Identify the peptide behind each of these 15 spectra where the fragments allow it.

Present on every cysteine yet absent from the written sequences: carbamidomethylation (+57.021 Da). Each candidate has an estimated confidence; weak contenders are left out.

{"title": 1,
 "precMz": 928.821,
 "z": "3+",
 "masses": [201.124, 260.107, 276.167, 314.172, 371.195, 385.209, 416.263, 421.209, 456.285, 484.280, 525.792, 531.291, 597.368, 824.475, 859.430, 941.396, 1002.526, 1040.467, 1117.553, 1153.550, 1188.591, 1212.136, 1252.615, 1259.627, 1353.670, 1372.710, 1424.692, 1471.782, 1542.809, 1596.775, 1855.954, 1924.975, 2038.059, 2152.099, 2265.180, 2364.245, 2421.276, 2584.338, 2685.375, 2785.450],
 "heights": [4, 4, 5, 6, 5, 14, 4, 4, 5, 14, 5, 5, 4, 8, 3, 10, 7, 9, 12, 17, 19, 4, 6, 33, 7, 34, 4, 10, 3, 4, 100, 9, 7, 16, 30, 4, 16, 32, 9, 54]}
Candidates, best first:
#1 VTYGVLNLAHHETIGEPEPLEPGRR	high
What each peak is:
824.475 → y7
525.792 → y9 2+
1924.975 → y17
2038.059 → y18
2152.099 → y19
2265.180 → y20
2364.245 → y21
2421.276 → y22
2584.338 → y23
2685.375 → y24
201.124 → b2
421.209 → b4
859.430 → b16-NH3 2+

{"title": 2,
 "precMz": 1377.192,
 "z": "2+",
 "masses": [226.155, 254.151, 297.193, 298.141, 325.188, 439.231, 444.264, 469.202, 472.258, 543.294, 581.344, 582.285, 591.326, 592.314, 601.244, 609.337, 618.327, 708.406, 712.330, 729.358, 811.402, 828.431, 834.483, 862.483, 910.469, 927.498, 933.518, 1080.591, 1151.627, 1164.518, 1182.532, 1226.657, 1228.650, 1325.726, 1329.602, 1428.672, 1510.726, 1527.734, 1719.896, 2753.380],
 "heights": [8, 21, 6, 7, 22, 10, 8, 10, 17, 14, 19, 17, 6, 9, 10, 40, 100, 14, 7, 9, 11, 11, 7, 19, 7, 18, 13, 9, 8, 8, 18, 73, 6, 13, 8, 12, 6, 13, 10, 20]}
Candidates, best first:
#1 DLGDAEPEAGNLFVVPGVGQGLPGVAFAG	low
What each peak is:
618.327 → y7
1226.657 → y14
1325.726 → y15
601.244 → b6
1182.532 → b12
1329.602 → b13
1428.672 → b14
1527.734 → b15
1164.518 → b12-H2O
2753.380 → parent
254.151 → int VPG
298.141 → int AEP
325.188 → int GLPG
439.231 → int PGVGQ
472.258 → int PGVAF
543.294 → int PGVAFA

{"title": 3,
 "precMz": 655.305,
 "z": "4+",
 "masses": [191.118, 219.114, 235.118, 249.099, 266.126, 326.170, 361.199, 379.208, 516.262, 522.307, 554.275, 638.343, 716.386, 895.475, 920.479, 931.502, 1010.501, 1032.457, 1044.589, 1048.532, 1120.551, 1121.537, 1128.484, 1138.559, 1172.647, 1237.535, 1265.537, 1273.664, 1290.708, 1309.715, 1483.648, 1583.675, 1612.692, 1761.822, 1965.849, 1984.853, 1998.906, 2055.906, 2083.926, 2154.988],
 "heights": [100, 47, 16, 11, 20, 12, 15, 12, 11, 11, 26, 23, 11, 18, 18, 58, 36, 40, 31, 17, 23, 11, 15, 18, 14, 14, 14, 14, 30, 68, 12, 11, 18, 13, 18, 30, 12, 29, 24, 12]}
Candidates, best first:
#1 FAGSGSLAAHESACHFAEEKDVVGAA	low
What each peak is:
1998.906 → y19
219.114 → b2
1483.648 → b15
1612.692 → b16-H2O
191.118 → a2

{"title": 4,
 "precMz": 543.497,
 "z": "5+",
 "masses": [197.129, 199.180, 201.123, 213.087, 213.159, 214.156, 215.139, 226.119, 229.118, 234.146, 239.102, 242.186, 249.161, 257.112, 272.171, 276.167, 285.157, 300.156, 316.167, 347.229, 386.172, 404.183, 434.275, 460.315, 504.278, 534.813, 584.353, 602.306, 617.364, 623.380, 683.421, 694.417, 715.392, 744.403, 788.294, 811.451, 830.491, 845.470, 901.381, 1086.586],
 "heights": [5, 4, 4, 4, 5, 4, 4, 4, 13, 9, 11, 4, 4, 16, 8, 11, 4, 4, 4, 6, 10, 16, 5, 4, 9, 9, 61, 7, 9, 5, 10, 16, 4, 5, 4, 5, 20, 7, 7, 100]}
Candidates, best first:
#1 GQVIIKPGSVTPHTEFEAQAYILSK	high
What each peak is:
234.146 → y2
347.229 → y3
460.315 → y4
623.380 → y5
694.417 → y6
285.157 → b3

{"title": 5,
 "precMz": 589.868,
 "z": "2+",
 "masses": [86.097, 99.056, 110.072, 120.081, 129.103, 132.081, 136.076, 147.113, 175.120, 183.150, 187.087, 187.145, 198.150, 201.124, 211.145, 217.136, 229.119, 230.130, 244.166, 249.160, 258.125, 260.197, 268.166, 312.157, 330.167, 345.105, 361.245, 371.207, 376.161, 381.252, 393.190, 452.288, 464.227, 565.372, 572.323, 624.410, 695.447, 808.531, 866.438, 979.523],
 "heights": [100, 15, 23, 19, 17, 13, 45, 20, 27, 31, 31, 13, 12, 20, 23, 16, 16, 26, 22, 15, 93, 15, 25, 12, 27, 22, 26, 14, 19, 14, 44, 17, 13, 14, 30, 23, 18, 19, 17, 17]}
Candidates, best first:
#1 AWILAPAVLPK	very high
What each peak is:
147.113 → y1
244.166 → y2
624.410 → y6
695.447 → y7
808.531 → y8
258.125 → b2
371.207 → b3
129.103 → y1-H2O
230.130 → a2
268.166 → int PAV
381.252 → int PAVL
86.097 → Imm-L/I

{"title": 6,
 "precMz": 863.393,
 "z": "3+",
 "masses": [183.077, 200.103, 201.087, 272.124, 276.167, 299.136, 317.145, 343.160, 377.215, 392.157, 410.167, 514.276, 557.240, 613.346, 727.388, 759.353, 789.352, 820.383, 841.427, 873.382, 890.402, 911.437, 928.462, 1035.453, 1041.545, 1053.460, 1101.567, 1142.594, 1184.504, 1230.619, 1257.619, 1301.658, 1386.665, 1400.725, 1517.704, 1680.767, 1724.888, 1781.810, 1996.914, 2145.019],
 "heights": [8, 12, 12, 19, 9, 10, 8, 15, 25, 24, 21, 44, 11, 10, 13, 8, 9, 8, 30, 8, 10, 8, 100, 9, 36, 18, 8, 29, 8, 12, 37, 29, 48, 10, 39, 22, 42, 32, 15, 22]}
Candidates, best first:
#1 QAGSTFSQTYMEDTLSNNVHTTR	very high
What each peak is:
276.167 → y2
377.215 → y3
514.276 → y4
613.346 → y5
727.388 → y6
841.427 → y7
928.462 → y8
1041.545 → y9
1142.594 → y10
1257.619 → y11
1386.665 → y12
1517.704 → y13
759.353 → y13 2+
1680.767 → y14
1781.810 → y15
1996.914 → y17
200.103 → b2
911.437 → y8-NH3
183.077 → b2-NH3
789.352 → b8-H2O
890.402 → b9-H2O
1053.460 → b10-H2O
1184.504 → b11-H2O
299.136 → int SQT-H2O
317.145 → int SQT

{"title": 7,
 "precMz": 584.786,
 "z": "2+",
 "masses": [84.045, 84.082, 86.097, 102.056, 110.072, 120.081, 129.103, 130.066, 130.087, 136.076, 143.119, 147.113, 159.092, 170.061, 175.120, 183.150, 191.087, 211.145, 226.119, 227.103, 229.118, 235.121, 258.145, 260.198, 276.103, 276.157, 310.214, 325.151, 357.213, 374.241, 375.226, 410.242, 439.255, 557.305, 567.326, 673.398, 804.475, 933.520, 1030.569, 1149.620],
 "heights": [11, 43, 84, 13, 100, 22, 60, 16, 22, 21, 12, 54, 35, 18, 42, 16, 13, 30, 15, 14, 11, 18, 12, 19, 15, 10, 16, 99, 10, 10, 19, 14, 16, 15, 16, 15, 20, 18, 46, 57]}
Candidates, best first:
#1 WGVEYTASQK	low
What each peak is:
147.113 → y1
129.103 → y1-H2O
130.087 → y1-NH3
258.145 → y2-NH3
84.045 → Imm-E-H2O
84.082 → Imm-K-NH3
102.056 → Imm-E
136.076 → Imm-Y
159.092 → Imm-W

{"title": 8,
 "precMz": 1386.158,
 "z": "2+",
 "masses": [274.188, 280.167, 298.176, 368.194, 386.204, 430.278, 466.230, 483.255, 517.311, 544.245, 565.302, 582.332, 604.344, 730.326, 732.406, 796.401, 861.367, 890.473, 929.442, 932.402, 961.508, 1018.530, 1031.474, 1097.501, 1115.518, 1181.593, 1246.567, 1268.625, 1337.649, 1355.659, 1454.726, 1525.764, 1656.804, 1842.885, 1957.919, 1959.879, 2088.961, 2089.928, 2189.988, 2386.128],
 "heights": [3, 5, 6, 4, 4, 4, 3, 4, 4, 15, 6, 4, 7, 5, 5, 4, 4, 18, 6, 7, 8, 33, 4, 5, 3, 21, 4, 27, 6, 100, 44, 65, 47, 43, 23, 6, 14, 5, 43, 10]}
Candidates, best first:
#1 ALSNPVTMDWMAVSSYGAGTQSSGVVR	very high
What each peak is:
274.188 → y2
430.278 → y4
517.311 → y5
604.344 → y6
732.406 → y7
890.473 → y9
961.508 → y10
1018.530 → y11
1181.593 → y12
1268.625 → y13
1355.659 → y14
1454.726 → y15
1525.764 → y16
1656.804 → y17
1842.885 → y18
1957.919 → y19
2088.961 → y20
2189.988 → y21
2386.128 → y23
386.204 → b4
483.255 → b5
582.332 → b6
929.442 → b9
1115.518 → b10
1246.567 → b11
1337.649 → y14-H2O
368.194 → b4-H2O
466.230 → b5-NH3
565.302 → b6-NH3
796.401 → b8-H2O
280.167 → int PVT-H2O
298.176 → int PVT
544.245 → int PVTMD
730.326 → int PVTMDW

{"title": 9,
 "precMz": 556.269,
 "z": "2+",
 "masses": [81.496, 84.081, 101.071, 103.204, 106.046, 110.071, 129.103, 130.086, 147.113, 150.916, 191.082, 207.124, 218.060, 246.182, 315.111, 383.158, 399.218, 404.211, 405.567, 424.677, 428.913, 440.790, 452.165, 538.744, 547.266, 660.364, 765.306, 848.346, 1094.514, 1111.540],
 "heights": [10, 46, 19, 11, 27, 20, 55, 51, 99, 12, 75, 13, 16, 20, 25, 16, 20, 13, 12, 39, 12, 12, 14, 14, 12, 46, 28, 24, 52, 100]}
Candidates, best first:
#1 CGPHGAGQTVK	very high
What each peak is:
147.113 → y1
246.182 → y2
660.364 → y7
399.218 → y8 2+
218.060 → b2
315.111 → b3
452.165 → b4
765.306 → b8
383.158 → b8 2+
129.103 → y1-H2O
130.086 → y1-NH3
848.346 → b9-H2O
424.677 → b9-H2O 2+
547.266 → parent-H2O 2+
84.081 → Imm-K-NH3
101.071 → Imm-Q
110.071 → Imm-H

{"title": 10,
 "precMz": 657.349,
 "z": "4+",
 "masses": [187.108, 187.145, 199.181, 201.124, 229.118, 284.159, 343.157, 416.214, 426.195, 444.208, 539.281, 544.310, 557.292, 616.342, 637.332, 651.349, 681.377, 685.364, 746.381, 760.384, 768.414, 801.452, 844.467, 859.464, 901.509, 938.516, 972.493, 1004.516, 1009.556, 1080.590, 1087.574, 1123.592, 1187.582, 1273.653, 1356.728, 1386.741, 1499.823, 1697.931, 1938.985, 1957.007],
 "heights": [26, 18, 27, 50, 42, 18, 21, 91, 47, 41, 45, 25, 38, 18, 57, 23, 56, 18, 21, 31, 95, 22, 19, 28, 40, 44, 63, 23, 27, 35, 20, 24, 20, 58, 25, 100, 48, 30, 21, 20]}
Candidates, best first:
#1 LDNTIIDSGPTLISTIYQHKPGDK	very high
What each peak is:
416.214 → y4
544.310 → y5
681.377 → y6
972.493 → y8
1273.653 → y11
637.332 → y11 2+
1386.741 → y12
1499.823 → y13
1697.931 → y15
1957.007 → y18
229.118 → b2
343.157 → b3
444.208 → b4
557.292 → b5
685.364 → y12-NH3 2+
1938.985 → y18-H2O
426.195 → b4-H2O
539.281 → b5-H2O
201.124 → a2

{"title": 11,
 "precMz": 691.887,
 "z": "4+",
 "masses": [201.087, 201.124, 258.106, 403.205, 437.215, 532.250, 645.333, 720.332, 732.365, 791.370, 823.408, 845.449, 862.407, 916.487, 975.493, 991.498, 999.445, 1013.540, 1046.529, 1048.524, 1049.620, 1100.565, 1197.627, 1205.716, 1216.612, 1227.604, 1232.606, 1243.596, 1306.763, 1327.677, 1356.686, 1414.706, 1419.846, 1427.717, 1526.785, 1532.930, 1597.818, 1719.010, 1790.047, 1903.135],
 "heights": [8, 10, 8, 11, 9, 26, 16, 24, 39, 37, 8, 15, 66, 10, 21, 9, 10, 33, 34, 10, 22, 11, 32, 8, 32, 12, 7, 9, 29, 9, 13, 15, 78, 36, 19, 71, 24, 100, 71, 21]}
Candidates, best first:
#1 HGIEPGEAALAWLLTRPGVTGPIVGPR	high
What each peak is:
1049.620 → y11
1205.716 → y12
1306.763 → y13
1419.846 → y14
1532.930 → y15
1719.010 → y16
1790.047 → y17
1903.135 → y18
437.215 → b4
720.332 → b7
791.370 → b8
862.407 → b9
975.493 → b10
1046.529 → b11
1232.606 → b12
1327.677 → b13-H2O
201.087 → int EA
201.124 → int VT

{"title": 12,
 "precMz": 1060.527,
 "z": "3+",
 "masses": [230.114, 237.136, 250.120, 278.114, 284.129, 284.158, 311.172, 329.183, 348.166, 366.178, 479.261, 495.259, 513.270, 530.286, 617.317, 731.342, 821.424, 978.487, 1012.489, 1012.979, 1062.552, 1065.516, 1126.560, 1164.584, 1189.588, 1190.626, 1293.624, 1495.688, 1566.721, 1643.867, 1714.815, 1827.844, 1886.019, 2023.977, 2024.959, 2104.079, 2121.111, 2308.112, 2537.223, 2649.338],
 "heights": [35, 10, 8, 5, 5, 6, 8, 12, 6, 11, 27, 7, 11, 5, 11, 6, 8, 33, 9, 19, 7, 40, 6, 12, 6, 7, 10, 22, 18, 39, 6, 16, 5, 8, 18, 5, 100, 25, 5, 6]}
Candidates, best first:
#1 TQVTTLDIGGGLPVNFASDEVSPTYHAYAR	high
What each peak is:
617.317 → y5
978.487 → y8
1065.516 → y9
1164.584 → y10
1293.624 → y11
1495.688 → y13
1566.721 → y14
1827.844 → y16
2023.977 → y18
1012.489 → y18 2+
2308.112 → y22
2649.338 → y25
230.114 → b2
329.183 → b3
311.172 → b3-H2O
513.270 → b5-H2O

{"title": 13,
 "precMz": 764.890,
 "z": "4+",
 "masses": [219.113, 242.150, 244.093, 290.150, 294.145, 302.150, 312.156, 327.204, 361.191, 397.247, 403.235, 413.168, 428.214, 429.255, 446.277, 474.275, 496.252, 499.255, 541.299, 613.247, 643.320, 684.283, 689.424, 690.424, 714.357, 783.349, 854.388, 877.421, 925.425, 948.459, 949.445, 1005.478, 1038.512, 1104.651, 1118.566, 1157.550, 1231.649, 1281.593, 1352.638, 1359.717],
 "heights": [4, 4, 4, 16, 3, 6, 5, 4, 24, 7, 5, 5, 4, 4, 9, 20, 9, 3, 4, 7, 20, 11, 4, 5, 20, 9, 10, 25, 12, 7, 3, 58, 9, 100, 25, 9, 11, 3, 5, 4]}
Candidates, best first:
#1 AAFALPAEDAEAVAAIGEGALLGAYAFSAYR	high
What each peak is:
496.252 → y4
643.320 → y5
714.357 → y6
877.421 → y7
948.459 → y8
1005.478 → y9
1118.566 → y10
1231.649 → y11
1359.717 → y13
290.150 → b3
361.191 → b4
474.275 → b5
1157.550 → b12
446.277 → a5
219.113 → int AF
242.150 → int AVA
244.093 → int GEG
403.235 → int AFAL
413.168 → int PAED
613.247 → int PAEDAE

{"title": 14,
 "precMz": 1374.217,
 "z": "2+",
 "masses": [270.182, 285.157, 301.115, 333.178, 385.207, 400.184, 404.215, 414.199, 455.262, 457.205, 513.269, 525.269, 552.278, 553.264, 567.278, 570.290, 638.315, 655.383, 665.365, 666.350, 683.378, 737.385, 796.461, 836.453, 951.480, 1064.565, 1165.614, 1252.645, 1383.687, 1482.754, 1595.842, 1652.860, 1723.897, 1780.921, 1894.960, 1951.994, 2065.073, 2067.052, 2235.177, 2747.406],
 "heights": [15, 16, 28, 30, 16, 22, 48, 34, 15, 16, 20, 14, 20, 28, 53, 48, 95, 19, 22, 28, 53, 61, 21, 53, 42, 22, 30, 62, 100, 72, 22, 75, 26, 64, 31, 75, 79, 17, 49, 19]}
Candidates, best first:
#1 LDGQVGIIGNGAGLVMSTLDVVAYAGEK	very high
What each peak is:
333.178 → y3
404.215 → y4
567.278 → y5
638.315 → y6
737.385 → y7
836.453 → y8
951.480 → y9
1064.565 → y10
1165.614 → y11
1252.645 → y12
1383.687 → y13
1482.754 → y14
1595.842 → y15
1652.860 → y16
1723.897 → y17
1780.921 → y18
1894.960 → y19
1951.994 → y20
2065.073 → y21
2235.177 → y23
414.199 → b4
513.269 → b5
570.290 → b6
683.378 → b7
796.461 → b8
552.278 → b6-H2O
553.264 → b6-NH3
665.365 → b7-H2O
666.350 → b7-NH3
655.383 → a7
270.182 → int VGI
285.157 → int GQV
301.115 → int DGQ
385.207 → int DVVA
400.184 → int DGQV

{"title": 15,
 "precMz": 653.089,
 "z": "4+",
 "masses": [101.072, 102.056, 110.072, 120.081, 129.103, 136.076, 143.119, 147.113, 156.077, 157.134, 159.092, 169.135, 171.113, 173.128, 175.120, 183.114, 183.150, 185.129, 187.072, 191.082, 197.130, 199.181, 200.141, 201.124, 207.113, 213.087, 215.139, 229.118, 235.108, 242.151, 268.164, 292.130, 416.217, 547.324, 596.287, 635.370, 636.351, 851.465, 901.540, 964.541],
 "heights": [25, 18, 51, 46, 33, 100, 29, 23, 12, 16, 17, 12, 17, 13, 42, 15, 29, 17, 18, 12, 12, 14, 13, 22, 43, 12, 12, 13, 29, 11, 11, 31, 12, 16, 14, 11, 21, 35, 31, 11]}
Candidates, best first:
#1 YAQVAGGPEPDADLSLAVVHAPYLR	low
What each peak is:
175.120 → y1
235.108 → b2
207.113 → a2
101.072 → Imm-Q
102.056 → Imm-E
110.072 → Imm-H
136.076 → Imm-Y

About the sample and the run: Sample: Streptomyces rimosus subsp. rimosus. Protein digestion was performed with trypsin. MS/MS acquired on Q Exactive HF. Multiply charged fragments may be listed at their singly charged m/z, since the data were charge-deconvoluted.